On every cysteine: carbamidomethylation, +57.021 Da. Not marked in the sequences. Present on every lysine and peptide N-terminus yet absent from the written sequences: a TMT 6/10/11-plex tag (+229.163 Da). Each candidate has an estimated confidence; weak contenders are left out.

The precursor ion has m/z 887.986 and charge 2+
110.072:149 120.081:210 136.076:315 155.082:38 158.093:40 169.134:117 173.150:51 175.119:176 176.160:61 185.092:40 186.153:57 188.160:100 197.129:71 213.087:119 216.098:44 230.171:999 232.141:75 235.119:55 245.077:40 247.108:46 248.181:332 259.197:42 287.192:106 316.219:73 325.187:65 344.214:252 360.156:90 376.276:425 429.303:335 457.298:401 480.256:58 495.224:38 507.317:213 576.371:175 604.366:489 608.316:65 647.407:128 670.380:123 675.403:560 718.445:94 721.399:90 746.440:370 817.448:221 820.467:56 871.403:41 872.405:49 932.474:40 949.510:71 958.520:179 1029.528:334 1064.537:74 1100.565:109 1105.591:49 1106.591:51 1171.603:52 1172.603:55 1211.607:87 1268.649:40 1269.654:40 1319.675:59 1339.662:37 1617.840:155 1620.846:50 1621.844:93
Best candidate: GGLFAAPDFYMK (99%)
Monoisotopic mass: 1773.9530 Da | Intensity explained: 73% | Backbone bonds with an ion: 11 of 11 | Protein match: D-fructose 1,6-bisphosphatase class 2/sedoheptulose 1,7-bisphosphatase (Synpcc7942_0505, Q31QY2) | Protein positions: 122-133 | Neutral mass: 1773.957 Da | Order not fixed by the main ion series: none
Peak labels:
* 376.276 = y(1)
* 507.317 = y(2)
* 670.380 = y(3)
* 817.448 = y(4)
* 932.474 = y(5)
* 1029.528 = y(6)
* 1100.565 = y(7)
* 1171.603 = y(8)
* 287.192 = b(1)
* 344.214 = b(2)
* 457.298 = b(3)
* 604.366 = b(4)
* 675.403 = b(5)
* 746.440 = b(6)
* 958.520 = b(8)
* 1105.591 = b(9)
* 1268.649 = b(10)
* 259.197 = a(1)
* 316.219 = a(2)
* 429.303 = a(3)
* 576.371 = a(4)
* 647.407 = a(5)
* 718.445 = a(6)
* 185.092 = internal-PD-CO
* 213.087 = internal-PD
* 360.156 = internal-PDF
* 120.081 = imm F
* 136.076 = imm Y
* 230.171 = whole tag
* 1106.591 = b(9) isotope
* 1172.603 = y(8) isotope
* 1269.654 = b(10) isotope

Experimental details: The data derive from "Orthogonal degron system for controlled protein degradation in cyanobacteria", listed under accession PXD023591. Sample: Synechococcus elongatus PCC 7942 = FACHB-805. Sample details: strain: PCC 7942; method: TMT labelling, nanoLC-MS/MS Q Exactive HF-X, HCD DDA; mixed conditions: uninduced, 2 h induced, 4 h induced degron system (3 replicates each). Digested with trypsin.